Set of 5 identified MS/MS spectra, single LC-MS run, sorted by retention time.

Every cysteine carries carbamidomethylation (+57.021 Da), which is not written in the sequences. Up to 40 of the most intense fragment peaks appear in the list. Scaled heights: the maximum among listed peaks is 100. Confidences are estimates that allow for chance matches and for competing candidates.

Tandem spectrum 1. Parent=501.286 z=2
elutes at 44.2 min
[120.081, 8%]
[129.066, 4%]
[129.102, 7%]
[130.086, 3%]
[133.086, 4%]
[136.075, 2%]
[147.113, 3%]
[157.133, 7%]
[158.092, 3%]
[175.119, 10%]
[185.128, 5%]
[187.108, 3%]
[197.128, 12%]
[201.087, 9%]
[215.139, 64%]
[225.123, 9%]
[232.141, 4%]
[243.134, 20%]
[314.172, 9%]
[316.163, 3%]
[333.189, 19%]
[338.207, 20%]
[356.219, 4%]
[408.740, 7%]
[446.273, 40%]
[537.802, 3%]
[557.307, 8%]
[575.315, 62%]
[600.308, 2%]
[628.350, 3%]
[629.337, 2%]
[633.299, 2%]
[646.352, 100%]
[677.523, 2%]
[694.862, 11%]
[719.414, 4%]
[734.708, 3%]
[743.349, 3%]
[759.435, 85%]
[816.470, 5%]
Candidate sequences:
  EILAELTGR [good, 90%]
Molecular formula: C43H76N12O15 | Monoisotopic mass: 1000.5553 Da | Precursor neutral mass: 1000.557 Da | Stretches of unproven order: E1-I2
Explained peaks:
| m/z | ion |
|---|---|
| 157.133 | int LA-CO |
| 158.092 | y1-NH3 |
| 175.119 | y1 |
| 185.128 | int LA |
| 201.087 | int AE |
| 215.139 | a2 |
| 225.123 | b2-H2O |
| 232.141 | y2 |
| 243.134 | b2 |
| 314.172 | int LAE |
| 316.163 | y3-NH3 |
| 333.189 | y3 |
| 338.207 | b3-H2O |
| 356.219 | b3 |
| 446.273 | y4 |
| 557.307 | y5-H2O |
| 575.315 | y5 |
| 646.352 | y6 |
| 759.435 | y7 |

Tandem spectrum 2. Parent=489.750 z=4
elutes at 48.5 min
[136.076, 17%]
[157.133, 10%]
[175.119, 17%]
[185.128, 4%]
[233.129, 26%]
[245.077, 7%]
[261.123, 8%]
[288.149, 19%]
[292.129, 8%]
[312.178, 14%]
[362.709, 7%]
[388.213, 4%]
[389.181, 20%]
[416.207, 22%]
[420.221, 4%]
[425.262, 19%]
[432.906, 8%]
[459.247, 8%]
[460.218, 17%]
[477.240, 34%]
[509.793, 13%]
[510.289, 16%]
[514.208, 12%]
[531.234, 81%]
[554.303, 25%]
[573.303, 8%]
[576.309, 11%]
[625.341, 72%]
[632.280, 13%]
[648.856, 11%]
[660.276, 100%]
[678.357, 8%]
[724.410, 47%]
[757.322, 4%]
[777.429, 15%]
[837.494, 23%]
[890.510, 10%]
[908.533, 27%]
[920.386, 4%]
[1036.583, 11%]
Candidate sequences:
  RMQDEPYQALVAELHR [firm, 99%]
Molecular formula: C84H134N26O26S | Monoisotopic mass: 1954.9683 Da | From protein: Exocyst complex component 3-like protein 2 (EXOC3L2, Q2M3D2) | Precursor neutral mass: 1954.971 Da | Stretches of unproven order: R1-M2
Explained peaks:
| m/z | ion |
|---|---|
| 136.076 | Imm-Y |
| 157.133 | int AL-CO |
| 175.119 | y1 |
| 185.128 | int AL |
| 233.129 | int PY-CO |
| 245.077 | int DE |
| 261.123 | int PY |
| 288.149 | b2 |
| 292.129 | int YQ |
| 312.178 | y2 |
| 362.709 | y6^2+ |
| 388.213 | a3 |
| 389.181 | int PYQ |
| 416.207 | b3 |
| 425.262 | y3 |
| 432.906 | y11^3+ |
| 460.218 | int PYQA |
| 509.793 | y9-H2O^2+ |
| 510.289 | y9-NH3^2+ |
| 514.208 | b4-NH3 |
| 531.234 | b4 |
| 554.303 | y4 |
| 573.303 | int PYQAL |
| 625.341 | y5 |
| 632.280 | a5 |
| 648.856 | y11^2+ |
| 660.276 | b5 |
| 724.410 | y6 |
| 757.322 | b6 |
| 837.494 | y7 |
| 908.533 | y8 |
| 920.386 | b7 |
| 1036.583 | y9 |

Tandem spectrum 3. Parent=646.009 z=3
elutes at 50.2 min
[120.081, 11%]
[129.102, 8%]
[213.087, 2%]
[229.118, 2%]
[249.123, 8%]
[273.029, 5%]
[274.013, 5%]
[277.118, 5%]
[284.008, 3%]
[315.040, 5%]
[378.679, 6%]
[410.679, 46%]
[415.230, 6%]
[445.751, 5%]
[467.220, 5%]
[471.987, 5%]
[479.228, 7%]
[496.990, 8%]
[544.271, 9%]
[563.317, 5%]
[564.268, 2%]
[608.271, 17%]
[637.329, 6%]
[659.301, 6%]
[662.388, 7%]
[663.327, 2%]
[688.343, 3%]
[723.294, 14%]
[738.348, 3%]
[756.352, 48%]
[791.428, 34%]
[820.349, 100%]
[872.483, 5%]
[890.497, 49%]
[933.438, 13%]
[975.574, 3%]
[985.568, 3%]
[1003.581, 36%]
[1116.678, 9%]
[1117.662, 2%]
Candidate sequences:
  KVSFTVEVLLPDEGM(ox)QK [firm, 99%]
Molecular formula: C86H142N20O28S | Monoisotopic mass: 1935.0023 Da | From protein: SEC14-like protein 3 (SEC14L3, Q9UDX4) | Precursor neutral mass: 1935.005 Da | Stretches of unproven order: K1-T5, G14-K17
Explained peaks:
| m/z | ion |
|---|---|
| 120.081 | Imm-F |
| 129.102 | y1-H2O |
| 213.087 | int PD |
| 229.118 | int VE |
| 249.123 | int FT |
| 378.679 | y7-CH4SO^2+ |
| 410.679 | y7^2+ |
| 415.230 | y4-CH4SO |
| 445.751 | b8^2+ |
| 467.220 | y8^2+ |
| 479.228 | y4 |
| 544.271 | y5-CH4SO |
| 563.317 | b5 |
| 608.271 | y5 |
| 659.301 | y6-CH4SO |
| 662.388 | b6 |
| 723.294 | y6 |
| 756.352 | y7-CH4SO |
| 791.428 | b7 |
| 820.349 | y7 |
| 872.483 | b8-H2O |
| 890.497 | b8 |
| 933.438 | y8 |
| 985.568 | b9-H2O |
| 1003.581 | b9 |

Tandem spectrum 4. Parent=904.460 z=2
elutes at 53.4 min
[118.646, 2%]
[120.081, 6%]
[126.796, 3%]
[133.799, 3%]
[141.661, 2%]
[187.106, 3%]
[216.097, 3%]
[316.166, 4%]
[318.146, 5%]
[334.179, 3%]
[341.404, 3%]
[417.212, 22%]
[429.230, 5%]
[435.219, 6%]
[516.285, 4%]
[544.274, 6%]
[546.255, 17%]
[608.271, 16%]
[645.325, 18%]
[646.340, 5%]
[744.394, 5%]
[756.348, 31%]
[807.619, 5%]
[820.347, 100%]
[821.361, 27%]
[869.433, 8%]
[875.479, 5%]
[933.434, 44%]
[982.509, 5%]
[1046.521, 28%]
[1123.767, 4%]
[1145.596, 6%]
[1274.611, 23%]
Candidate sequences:
  VSFTVEVLLPDEGM(ox)QK [firm, 99%]
Molecular formula: C80H130N18O27S | Monoisotopic mass: 1806.9074 Da | From protein: SEC14-like protein 3 (SEC14L3, Q9UDX4) | Precursor neutral mass: 1806.905 Da | Stretches of unproven order: V1-S2, P10-D11, E12-K16
Explained peaks:
| m/z | ion |
|---|---|
| 120.081 | Imm-F |
| 187.106 | b2 |
| 316.166 | b3-H2O |
| 334.179 | b3 |
| 417.212 | b4-H2O |
| 429.230 | int TVEV |
| 435.219 | b4 |
| 516.285 | b5-H2O |
| 544.274 | y5-CH4SO |
| 608.271 | y5 |
| 645.325 | b6-H2O |
| 744.394 | b7-H2O |
| 756.348 | y7-CH4SO |
| 820.347 | y7 |
| 869.433 | y8-CH4SO |
| 875.479 | b8 |
| 933.434 | y8 |
| 1046.521 | y9 |
| 1145.596 | y10 |
| 1274.611 | y11 |

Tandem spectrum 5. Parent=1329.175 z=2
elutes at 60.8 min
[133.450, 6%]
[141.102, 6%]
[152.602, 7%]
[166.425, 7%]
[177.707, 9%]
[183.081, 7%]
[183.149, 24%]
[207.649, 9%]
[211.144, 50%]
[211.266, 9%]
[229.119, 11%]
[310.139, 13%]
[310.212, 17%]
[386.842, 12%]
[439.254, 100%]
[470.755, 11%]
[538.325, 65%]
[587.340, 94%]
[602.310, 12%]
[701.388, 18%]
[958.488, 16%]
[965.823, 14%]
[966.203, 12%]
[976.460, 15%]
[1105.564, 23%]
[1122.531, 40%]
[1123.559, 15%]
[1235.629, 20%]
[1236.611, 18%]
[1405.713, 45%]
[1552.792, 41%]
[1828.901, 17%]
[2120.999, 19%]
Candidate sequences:
  PLVEVYQEFFGLLEENYPETLK [firm, 99%]
Molecular formula: C126H185N25O38 | Monoisotopic mass: 2656.3312 Da | From protein: SEC14-like protein 3 (SEC14L3, Q9UDX4) | Precursor neutral mass: 2656.335 Da | Stretches of unproven order: P1-L2, G11-L12, E14-Y17, P18-K22
Explained peaks:
| m/z | ion |
|---|---|
| 183.149 | a2 |
| 211.144 | b2 |
| 229.119 | int VE |
| 310.212 | b3 |
| 439.254 | b4 |
| 538.325 | b5 |
| 587.340 | y5 |
| 701.388 | b6 |
| 958.488 | b8 |
| 976.460 | y8-NH3 |
| 1105.564 | b9 |
| 1122.531 | y9 |
| 1235.629 | y10 |
| 1405.713 | y12 |
| 1552.792 | y13 |
| 1828.901 | y15 |

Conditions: Sampled organism(s): Homo sapiens. Protease used: trypsin. The spectra were recorded with HCD fragmentation.